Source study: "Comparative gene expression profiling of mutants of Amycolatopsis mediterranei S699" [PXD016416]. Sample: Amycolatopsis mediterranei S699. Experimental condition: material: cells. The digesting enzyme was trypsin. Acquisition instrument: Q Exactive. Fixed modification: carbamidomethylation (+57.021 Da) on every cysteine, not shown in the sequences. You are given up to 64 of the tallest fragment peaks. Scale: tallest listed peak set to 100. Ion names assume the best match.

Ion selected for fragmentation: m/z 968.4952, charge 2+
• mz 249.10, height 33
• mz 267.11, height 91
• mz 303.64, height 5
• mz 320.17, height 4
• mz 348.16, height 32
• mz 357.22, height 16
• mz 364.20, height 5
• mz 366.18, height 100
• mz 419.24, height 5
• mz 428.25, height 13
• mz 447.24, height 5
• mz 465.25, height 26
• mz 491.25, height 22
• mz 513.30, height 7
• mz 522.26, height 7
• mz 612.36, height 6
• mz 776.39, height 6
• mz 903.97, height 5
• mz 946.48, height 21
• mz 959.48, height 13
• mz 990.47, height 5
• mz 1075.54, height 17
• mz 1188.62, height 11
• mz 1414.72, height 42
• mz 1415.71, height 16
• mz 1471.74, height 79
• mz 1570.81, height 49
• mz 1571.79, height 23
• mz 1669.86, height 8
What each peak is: 491.25 y5; 776.39 y8 +GID; 946.48 y10 +GL; 1075.54 y11 +E; 1188.62 y12 +L; 1414.72 y14 +PE; 1471.74 y15 +G; 1570.81 y16 +V; 1669.86 y17 +V; 903.97 y18++ +H; 267.11 b2 +EH; 366.18 b3 +V; 465.25 b4 +V; 522.26 b5 +G; 990.47 b9; 249.10 b2-H2O; 348.16 b3-H2O; 447.24 b4-H2O; 959.48 precursor-H2O++
Hits:
#1 EHVVGPELEGLGIDTSGAR: 0.99
Modifications: none
Chemical formula: C82H134N24O30
Calculated monoisotopic mass: 1934.9698 Da
Precursor mass error: +3.1 ppm
Backbone bonds with an ion: 10 of 18
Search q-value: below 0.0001
Protein's organism: Amycolatopsis mediterranei